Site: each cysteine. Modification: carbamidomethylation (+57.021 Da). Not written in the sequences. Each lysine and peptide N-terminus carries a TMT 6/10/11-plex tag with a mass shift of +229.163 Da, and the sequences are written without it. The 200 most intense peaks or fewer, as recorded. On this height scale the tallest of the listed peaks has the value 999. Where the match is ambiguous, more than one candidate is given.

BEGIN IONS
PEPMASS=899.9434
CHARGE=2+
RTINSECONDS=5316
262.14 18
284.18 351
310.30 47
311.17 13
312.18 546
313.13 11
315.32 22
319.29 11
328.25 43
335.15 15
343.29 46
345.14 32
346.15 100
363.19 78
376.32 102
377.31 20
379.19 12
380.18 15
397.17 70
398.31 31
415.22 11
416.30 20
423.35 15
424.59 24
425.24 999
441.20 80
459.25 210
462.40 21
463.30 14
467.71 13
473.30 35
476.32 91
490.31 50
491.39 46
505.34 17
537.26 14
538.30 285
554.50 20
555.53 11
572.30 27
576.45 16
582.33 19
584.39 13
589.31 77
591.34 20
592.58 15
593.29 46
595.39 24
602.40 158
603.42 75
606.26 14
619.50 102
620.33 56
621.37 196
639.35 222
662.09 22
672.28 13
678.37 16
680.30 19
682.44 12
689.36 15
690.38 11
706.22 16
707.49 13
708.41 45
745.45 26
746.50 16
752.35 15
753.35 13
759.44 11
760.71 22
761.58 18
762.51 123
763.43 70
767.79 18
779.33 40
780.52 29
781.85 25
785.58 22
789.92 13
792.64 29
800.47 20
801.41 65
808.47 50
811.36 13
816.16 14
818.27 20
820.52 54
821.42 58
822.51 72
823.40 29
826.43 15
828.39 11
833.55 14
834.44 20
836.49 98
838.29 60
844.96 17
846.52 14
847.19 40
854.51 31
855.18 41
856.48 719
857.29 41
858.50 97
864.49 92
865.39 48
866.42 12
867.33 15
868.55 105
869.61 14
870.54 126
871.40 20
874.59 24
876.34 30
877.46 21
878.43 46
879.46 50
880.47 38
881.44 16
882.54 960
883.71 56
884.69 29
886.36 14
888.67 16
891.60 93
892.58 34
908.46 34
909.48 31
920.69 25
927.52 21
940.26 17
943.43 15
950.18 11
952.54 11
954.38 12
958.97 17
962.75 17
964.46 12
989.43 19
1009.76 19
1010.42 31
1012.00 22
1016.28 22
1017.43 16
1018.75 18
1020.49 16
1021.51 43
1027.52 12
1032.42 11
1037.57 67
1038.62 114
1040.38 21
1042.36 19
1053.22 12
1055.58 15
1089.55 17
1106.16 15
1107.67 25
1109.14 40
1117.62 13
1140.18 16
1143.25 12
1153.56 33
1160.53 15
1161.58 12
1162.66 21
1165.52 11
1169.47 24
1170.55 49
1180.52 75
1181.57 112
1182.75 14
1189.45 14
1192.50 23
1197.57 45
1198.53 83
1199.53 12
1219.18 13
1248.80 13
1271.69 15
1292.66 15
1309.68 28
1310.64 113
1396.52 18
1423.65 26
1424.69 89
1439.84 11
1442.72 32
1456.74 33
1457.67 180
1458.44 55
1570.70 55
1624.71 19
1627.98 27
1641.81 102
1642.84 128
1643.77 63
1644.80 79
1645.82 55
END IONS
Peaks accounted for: 315.32 is a1; 343.29 is b1; 376.32 is y1; 377.31 is y1 isotope; 462.40 is a2; 602.40 is y3; 603.42 is y3 isotope; 619.50 is b3; 745.45 is y4-NH3; 746.50 is y4-NH3 isotope; 762.51 is y4; 763.43 is y4 isotope; 874.59 is y5-NH3; 908.46 is b5; 1037.57 is b6; 1162.66 is y7-H2O; 1197.57 is b7; 1309.68 is y8; 1423.65 is b9; 1456.74 is y9
Possible peptides:
1. LFECEECPEK (90%)
Precursor mass error: +2.2 ppm; Share of listed intensity explained: 9%; Protein: Zinc finger protein 670 (ZNF670, Q9BS34); Organism: Homo sapiens; Precursor neutral mass: 1797.872 Da; Order taken from the database: C4-E5, P8-E9

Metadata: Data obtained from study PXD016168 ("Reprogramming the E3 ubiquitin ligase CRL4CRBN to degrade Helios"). The analysed material came from Homo sapiens. The sample: run type: fraction series; strain: Jurkat; material: cells; health: T-cell acute lymphoblastic leukemia cell line; time: 4 hours; tmt channels: vehicle (DMSO) x3, ALV1 1 µM, ALV2 1 µM; fraction: 24. Proteolysis: trypsin. Acquisition: CID on Orbitrap Fusion Lumos. Fragment masses are of low resolution, good to about 0.5 m/z.